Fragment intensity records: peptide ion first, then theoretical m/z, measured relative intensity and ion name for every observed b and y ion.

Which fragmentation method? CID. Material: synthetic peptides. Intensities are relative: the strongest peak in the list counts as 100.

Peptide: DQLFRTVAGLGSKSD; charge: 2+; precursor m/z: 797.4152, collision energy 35
244.093 3 b2
349.172 6 y3
357.177 2 b3
417.222 2 y9^2
436.204 3 y4
493.225 17 y5
545.796 1 y11^2
551.306 1 b10^2
579.817 2 b11^2
606.309 6 y6
619.330 5 y12^2
623.333 3 b12^2
660.346 9 b5
663.331 26 y7
675.872 11 y13^2
687.380 2 b13^2
730.896 77 b14^2
734.368 19 y8
739.902 100 y14^2
761.394 7 b6
833.436 5 y9
860.462 27 b7
931.500 45 b8
934.484 5 y10
988.521 18 b9
1090.585 6 y11
1101.605 65 b10
1158.627 21 b11
1237.654 7 y12
1245.659 27 b12
1350.738 3 y13
1373.754 2 b13

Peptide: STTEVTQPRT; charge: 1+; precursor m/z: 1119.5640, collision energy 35
373.219 19 y3
419.177 5 b4
501.278 11 y4
518.246 10 b5
602.326 8 y5
619.293 9 b6
701.394 100 y6
747.352 6 b7
830.437 12 y7
844.405 2 b8
931.484 12 y8
1000.506 69 b9
1032.532 5 y9

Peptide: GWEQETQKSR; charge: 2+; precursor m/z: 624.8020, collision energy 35
244.108 48 b2
262.151 31 y2
310.180 3 y5^2
373.151 15 b3
374.701 3 y6^2
390.246 33 y3
438.730 32 y7^2
494.230 100 b8^2
501.209 8 b4
503.252 74 y8^2
518.305 29 y4
537.746 1 b9^2
596.291 27 y9^2
619.352 59 y5
630.252 3 b5
731.299 12 b6
748.395 81 y6
859.358 28 b7
876.453 86 y7
987.453 14 b8
1005.496 53 y8
1074.485 10 b9

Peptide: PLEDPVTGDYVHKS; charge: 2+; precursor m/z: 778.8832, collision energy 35
234.145 3 y2
340.187 12 b3
371.204 7 y3
403.196 3 y7^2
453.719 4 y8^2
455.214 56 b4
470.272 5 y4
503.254 1 y9^2
552.266 14 b5
609.293 5 y11^2
633.336 23 y5
651.335 12 b6
662.314 18 b12^2
673.815 63 y12^2
726.362 75 b13^2
730.357 12 y13^2
748.362 11 y6
752.383 16 b7
805.384 15 y7
809.404 3 b8
906.432 22 y8
924.431 18 b9
1005.500 5 y9
1087.494 4 b10
1102.553 100 y10
1186.563 11 b11
1217.580 12 y11
1323.622 18 b12
1346.622 11 y12

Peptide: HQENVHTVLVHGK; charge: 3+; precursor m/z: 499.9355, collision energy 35
204.134 19 y2
266.125 14 b2
341.193 14 y3
373.172 48 b6^2
377.235 5 y7^2
423.696 52 b7^2
440.262 14 y4
445.764 24 y8^2
473.230 14 b8^2
509.210 10 b4
529.773 24 b9^2
553.346 33 y5
579.307 19 b10^2
608.279 100 b5
616.841 14 y11^2
647.836 29 b11^2
652.414 38 y6
676.347 38 b12^2
680.870 43 y12^2
745.338 10 b6
753.462 62 y7
1157.606 10 b10

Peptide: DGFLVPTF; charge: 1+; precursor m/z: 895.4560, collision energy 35
267.134 1 y2
320.124 18 b3
364.187 43 y3
433.208 30 b4
463.255 4 y4
532.277 100 b5
629.329 2 b6
730.377 11 b7

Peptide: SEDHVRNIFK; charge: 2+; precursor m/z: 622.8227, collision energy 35
294.181 15 y2
332.109 2 b3
388.742 2 y6^2
407.265 2 y3
419.694 16 b7^2
457.272 100 y7^2
469.168 7 b4
476.236 43 b8^2
514.785 43 y8^2
521.308 6 y4
549.770 33 b9^2
568.236 14 b5
579.307 5 y9^2
677.409 22 y5
724.337 6 b6
776.478 13 y6
838.380 8 b7
913.537 3 y7
951.464 38 b8
1028.564 3 y8
1098.533 29 b9

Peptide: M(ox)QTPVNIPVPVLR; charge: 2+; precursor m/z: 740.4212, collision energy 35
276.101 13 b2
288.203 3 y2
377.149 24 b3
474.202 1 b4
484.324 47 y4
552.350 3 y10^2
573.270 8 b5
583.393 2 y5
602.874 7 y11^2
680.445 100 y6
687.313 8 b6
793.529 13 y7
800.397 42 b7
907.572 18 y8
996.518 26 b9
1006.641 1 y9
1103.693 77 y10
1192.639 4 b11
1204.741 15 y11
1305.724 5 b12

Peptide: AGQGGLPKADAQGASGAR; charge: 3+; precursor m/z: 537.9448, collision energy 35
257.124 9 b3
303.178 9 y3
314.146 13 b4
323.667 5 y7^2
359.186 4 y8^2
371.167 3 b5
390.210 23 y4
448.235 5 b10^2
452.218 2 y10^2
461.247 13 y5
483.754 23 b11^2
484.251 33 b6
516.265 3 y11^2
518.268 68 y6
547.783 13 b12^2
564.791 100 y12^2
576.294 12 b13^2
611.812 21 b14^2
621.333 11 y13^2
646.327 14 y7
649.844 46 y14^2
655.328 7 b15^2
678.355 86 y15^2
717.364 3 y8
719.358 1 b17^2
742.384 4 y16^2
770.895 2 y17^2
780.436 1 b9
832.391 1 y9
895.463 4 b10
966.500 6 b11

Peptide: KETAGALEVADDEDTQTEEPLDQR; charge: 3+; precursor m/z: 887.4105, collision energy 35
303.178 11 y2
418.204 6 y3
494.241 2 y8^2
531.289 3 y4
543.277 1 b11^2
558.288 6 b6
600.791 1 b12^2
608.794 4 y10^2
628.341 100 y5
665.312 3 b13^2
666.307 2 y11^2
671.372 9 b7
722.826 5 b14^2
730.829 3 y12^2
757.384 46 y6
773.349 8 b15^2
788.342 3 y13^2
800.415 13 b8
837.379 18 b16^2
845.856 3 y14^2
899.483 12 b9
930.908 5 y16^2
952.424 27 b18^2
970.520 8 b10
987.474 28 y8
995.430 5 y17^2
1016.945 80 b19^2
1065.471 2 b20^2
1085.547 4 b11
1087.490 2 y19^2
1115.533 5 y9
1116.001 5 y20^2
1122.014 11 b21^2
1151.520 1 y21^2
1179.527 15 b22^2
1200.574 4 b12
1202.043 2 y22^2
1216.580 4 y10
1243.556 4 b23^2
1329.617 3 b13
1331.607 3 y11
1444.644 5 b14
1545.692 3 b15
1673.750 1 b16